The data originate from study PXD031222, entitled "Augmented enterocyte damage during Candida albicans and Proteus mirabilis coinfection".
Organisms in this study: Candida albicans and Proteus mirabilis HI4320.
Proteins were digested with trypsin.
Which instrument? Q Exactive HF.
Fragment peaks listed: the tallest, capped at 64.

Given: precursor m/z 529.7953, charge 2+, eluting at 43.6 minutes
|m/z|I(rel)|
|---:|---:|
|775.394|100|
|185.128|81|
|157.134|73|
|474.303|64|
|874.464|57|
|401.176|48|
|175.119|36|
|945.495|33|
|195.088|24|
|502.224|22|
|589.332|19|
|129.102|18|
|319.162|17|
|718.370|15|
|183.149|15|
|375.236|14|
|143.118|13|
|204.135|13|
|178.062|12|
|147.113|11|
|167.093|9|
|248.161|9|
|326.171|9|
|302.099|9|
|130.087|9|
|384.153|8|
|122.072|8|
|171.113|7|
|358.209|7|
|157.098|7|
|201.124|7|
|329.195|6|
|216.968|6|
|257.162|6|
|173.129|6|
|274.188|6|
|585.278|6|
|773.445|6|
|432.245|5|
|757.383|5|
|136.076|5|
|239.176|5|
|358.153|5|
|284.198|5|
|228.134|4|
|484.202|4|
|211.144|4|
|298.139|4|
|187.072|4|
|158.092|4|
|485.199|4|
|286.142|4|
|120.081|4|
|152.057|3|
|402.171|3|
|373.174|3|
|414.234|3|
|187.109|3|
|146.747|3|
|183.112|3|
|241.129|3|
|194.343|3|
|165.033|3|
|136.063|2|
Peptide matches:
  IAVGEDVTVR (confidence 99%)
Mods: none
Bond coverage: 9 of 9
Source protein: Asparagine--tRNA ligase (asnS, B4EVB9)
Protein positions: 14-23
Organism: Proteus mirabilis
Observed mass: 1057.576 Da
Residues whose order the peaks leave open: none
Labelled peaks: 129.102 int. VG-CO | 143.118 int. AV-CO | 157.098 int. VG | 157.134 a2 | 158.092 y1-NH3 | 171.113 int. AV | 173.129 int. VT-CO | 175.119 y1 | 183.112 int. VT-H2O | 185.128 b2 | 187.072 int. GE | 201.124 int. VT | 228.134 int. AVG | 257.162 y2-NH3 | 274.188 y2 | 284.198 b3 | 286.142 int. VGE | 302.099 int. GED | 358.209 y3-NH3 | 375.236 y3 | 474.303 y4 | 589.332 y5 | 718.370 y6 | 757.383 y7-H2O | 775.394 y7 | 874.464 y8 | 945.495 y9